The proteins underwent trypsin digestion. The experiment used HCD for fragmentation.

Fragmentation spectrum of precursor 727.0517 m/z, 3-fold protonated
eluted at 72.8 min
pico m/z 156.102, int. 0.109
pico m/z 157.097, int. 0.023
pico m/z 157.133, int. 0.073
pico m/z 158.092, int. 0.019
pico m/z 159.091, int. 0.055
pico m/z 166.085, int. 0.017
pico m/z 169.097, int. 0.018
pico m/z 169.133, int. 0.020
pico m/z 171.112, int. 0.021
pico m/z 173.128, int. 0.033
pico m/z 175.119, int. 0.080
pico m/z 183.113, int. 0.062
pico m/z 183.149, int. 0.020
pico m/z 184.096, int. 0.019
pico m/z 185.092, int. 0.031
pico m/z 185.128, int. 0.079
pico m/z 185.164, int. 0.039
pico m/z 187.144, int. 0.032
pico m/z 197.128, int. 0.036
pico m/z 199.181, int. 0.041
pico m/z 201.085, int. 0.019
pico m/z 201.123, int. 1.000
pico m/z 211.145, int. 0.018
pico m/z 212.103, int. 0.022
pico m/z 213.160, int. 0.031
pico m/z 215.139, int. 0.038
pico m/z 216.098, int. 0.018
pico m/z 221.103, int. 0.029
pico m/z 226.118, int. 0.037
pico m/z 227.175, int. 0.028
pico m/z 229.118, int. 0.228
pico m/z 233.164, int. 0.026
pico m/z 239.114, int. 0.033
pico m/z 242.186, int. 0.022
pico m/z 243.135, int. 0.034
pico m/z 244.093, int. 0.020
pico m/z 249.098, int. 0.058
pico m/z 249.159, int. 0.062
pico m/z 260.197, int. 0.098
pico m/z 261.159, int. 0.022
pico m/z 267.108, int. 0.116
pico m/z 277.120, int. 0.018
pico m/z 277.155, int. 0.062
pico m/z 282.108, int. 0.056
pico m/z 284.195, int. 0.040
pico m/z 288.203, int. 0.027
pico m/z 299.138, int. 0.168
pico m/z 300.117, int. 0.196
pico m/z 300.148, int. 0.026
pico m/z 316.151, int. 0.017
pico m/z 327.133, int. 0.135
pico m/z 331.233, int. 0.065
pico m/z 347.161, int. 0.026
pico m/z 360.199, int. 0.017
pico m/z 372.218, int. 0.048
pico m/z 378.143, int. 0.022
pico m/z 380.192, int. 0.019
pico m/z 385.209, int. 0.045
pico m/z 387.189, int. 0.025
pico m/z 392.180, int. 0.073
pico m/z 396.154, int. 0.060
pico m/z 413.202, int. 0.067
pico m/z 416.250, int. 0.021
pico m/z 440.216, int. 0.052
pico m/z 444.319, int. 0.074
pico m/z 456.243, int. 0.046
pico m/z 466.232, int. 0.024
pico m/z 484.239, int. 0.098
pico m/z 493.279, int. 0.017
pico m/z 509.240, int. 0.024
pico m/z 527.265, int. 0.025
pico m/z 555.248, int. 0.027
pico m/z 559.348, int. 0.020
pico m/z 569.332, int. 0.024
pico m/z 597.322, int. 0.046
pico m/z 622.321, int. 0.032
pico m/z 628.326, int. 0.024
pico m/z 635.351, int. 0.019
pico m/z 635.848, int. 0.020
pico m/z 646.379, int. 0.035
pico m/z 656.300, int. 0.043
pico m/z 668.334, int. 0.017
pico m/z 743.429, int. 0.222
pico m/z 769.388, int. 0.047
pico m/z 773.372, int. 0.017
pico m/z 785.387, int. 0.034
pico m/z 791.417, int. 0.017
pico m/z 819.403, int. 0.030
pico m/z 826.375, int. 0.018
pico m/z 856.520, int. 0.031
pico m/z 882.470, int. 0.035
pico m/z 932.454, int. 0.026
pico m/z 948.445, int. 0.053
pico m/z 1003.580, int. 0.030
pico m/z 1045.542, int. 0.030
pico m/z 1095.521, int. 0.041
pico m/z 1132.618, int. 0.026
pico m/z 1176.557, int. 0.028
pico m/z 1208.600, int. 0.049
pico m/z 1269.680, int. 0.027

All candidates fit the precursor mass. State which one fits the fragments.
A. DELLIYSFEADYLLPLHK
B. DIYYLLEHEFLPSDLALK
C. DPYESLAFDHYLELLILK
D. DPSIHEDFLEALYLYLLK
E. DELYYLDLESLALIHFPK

B, i.e. DIYYLLEHEFLPSDLALK. b and y ions matched to peaks: 0 for A, 17 for B, 2 for C, 4 for D and 0 for E.

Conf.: confident, 99%
Labelled peaks: 201.123 a2, 229.118 b2, 242.186 y2-H2O, 260.197 y2, 282.108 int. PSD-H2O, 300.117 int. PSD, 316.151 int. SDL, 331.233 y3, 372.218 y7++, 378.143 int. EHE-H2O, 380.192 int. LEH, 387.189 int. SDLA, 392.180 b3, 396.154 int. EHE, 413.202 int. LPSD, 440.216 int. IYY, 444.319 y4, 484.239 int. PSDLA, 493.279 int. LLEH, 527.265 int. HEFL, 555.248 b4, 559.348 y5, 597.322 int. PSDLAL, 635.351 y11++, 635.848 y11++ M+1, 646.379 y6, 668.334 b5, 743.429 y7, 856.520 y8, 1003.580 y9, 1132.618 y10, 1176.557 b9, 1269.680 y11